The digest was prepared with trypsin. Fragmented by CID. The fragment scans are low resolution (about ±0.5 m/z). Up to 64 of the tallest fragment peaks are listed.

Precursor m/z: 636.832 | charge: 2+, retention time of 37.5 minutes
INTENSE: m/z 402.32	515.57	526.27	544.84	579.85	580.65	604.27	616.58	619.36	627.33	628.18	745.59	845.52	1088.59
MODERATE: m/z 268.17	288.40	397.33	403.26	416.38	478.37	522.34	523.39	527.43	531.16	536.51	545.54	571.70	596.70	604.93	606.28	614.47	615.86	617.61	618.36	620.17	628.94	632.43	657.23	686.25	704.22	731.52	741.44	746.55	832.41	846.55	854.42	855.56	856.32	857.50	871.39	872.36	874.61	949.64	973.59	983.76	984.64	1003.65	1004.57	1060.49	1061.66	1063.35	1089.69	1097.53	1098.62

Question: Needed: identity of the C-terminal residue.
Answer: R, arginine.

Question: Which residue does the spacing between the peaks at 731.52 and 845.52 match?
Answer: Peak-to-peak difference 114.00; matches asparagine (N), residue mass 114.04.

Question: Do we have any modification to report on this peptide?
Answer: No, none to report.

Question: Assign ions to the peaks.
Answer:
288.40	y2
402.32	y3
616.58	y5
731.52	y6
845.52	y7
973.59	y8
1088.59	y9
544.84	y9^2+
580.65	y10^2+
871.39	b8
1098.62	b10
854.42	b8-17
628.18	p-18^2+
403.26	y3 isotope
617.61	y5 isotope
846.55	y7 isotope
872.36	b8 isotope
1089.69	y9 isotope

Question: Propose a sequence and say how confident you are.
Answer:
1. IADQNDTINIR [almost certain]

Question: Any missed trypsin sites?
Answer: None were missed.